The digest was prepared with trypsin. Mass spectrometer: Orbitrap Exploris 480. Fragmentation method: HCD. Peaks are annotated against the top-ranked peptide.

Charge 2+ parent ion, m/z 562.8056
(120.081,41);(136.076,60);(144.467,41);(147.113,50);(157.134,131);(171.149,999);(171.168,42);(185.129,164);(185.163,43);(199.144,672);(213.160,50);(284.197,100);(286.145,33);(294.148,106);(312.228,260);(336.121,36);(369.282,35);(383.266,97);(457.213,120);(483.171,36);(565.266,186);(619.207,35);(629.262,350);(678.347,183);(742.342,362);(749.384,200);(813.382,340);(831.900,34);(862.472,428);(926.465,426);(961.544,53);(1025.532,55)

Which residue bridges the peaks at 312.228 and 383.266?
Difference 71.038, in line with alanine (A) (residue mass 71.037).

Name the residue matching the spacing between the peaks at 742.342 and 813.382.
Gap: 71.040 | Match: alanine (A) | Residue mass: 71.037

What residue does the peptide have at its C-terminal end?
It is lysine (K).

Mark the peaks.
m/z 147.113: y1
m/z 294.148: y2
m/z 457.213: y3
m/z 629.262: y5
m/z 742.342: y6
m/z 813.382: y7
m/z 926.465: y8
m/z 1025.532: y9
m/z 199.144: b2
m/z 312.228: b3
m/z 383.266: b4
m/z 565.266: y5-CH4SO
m/z 678.347: y6-CH4SO
m/z 749.384: y7-CH4SO
m/z 862.472: y8-CH4SO
m/z 171.149: a2
m/z 157.134: int(LA-CO)
m/z 185.129: int(LA)
m/z 185.163: int(VL-CO)
m/z 213.160: int(VL)
m/z 284.197: int(VLA)
m/z 336.121: int(GDY)
m/z 136.076: imm(Y)

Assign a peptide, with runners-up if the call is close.
VVLALGDYM[Oxidation]K
Est. probability: 99%

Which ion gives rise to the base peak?
m/z 171.149 represents a2, namely the first 2 residues (VV), charge 1+, minus CO.

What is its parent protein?
Eukaryotic initiation factor 4A (RvY_12349, A0A1D1VJ68, Ramazzottius varieornatus), residues 132 to 141.